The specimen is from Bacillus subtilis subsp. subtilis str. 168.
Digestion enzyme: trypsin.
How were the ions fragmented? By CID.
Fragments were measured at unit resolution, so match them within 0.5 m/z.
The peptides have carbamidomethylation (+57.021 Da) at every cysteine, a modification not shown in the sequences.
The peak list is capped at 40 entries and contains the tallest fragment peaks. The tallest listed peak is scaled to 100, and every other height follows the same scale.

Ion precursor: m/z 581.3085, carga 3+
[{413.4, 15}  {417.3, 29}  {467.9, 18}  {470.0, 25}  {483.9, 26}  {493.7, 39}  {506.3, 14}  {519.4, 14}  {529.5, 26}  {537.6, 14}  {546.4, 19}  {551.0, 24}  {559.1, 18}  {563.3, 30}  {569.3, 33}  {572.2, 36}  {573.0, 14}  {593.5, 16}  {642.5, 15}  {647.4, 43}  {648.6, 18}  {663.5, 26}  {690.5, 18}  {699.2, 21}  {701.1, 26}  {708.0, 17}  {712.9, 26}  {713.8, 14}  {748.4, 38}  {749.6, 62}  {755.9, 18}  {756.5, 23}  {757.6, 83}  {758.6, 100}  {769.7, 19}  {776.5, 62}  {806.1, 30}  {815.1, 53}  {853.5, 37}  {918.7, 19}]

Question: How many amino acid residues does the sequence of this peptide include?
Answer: Its length is 14 residues.

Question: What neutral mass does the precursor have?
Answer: A neutral mass of 1740.904 Da follows from (m/z − 1.00728) × 3.

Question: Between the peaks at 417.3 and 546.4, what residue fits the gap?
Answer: Subtraction gives 129.1, which matches the residue mass of glutamate (E) (129.0).

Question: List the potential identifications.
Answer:
1) IDVIHQFIETEIER (confident)

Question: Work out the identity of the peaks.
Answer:
m/z 417.3: y3
m/z 546.4: y4
m/z 647.4: y5
m/z 776.5: y6
m/z 708.0: y11²⁺
m/z 757.6: y12²⁺
m/z 815.1: y13²⁺
m/z 853.5: b7
m/z 483.9: b8²⁺
m/z 663.5: b11²⁺
m/z 648.6: y5 iso1

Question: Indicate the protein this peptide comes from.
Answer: Uncharacterized protein YcgL (ycgL, P94389), residues 211 to 224.